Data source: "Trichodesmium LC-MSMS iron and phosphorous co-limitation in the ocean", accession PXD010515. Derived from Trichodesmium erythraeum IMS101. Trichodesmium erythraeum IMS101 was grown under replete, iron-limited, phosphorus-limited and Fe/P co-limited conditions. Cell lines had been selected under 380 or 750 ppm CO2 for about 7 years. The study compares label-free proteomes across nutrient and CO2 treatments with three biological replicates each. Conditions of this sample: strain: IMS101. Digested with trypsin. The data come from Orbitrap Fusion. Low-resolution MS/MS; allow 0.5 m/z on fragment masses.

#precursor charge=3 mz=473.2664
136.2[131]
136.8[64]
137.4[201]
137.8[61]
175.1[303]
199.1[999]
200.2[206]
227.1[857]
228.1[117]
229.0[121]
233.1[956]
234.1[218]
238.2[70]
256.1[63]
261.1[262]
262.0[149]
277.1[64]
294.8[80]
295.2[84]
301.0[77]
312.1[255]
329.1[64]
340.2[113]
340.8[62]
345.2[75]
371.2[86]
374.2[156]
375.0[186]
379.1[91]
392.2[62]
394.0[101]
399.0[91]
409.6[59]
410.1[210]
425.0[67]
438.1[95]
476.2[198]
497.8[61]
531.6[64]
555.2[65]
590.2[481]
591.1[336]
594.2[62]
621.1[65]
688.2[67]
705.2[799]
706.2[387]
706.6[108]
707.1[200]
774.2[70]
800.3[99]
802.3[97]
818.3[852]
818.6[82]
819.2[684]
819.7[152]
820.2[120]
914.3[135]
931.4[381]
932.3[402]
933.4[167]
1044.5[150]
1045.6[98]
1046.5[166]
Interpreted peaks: y1 at 175.1, a2 at 233.1, y3++ at 238.2, b2 at 261.1, y2 at 312.1, b3 at 374.2, y6++ at 410.1, y4 at 590.2, y5-NH3 at 688.2, y5 at 705.2, y5 iso1 at 706.2, y6-H2O at 800.3, y6 at 818.3, y7 at 931.4, y8 at 1044.5, y8 iso1 at 1045.6
Call: FLLLLLDDYHR
Estimated confidence: 99%
Molecular formula: C68H104N16O17
Error: +0.6 ppm
Backbone bonds with an ion: 9 of 10
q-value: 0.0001
From protein: ORC1/DEAH AAA+ ATPase domain-containing protein (Tery_1785, Q114N0)
Organism: Trichodesmium erythraeum
Measured neutral mass: 1416.777 Da
Residues the ladder does not order: F1-L2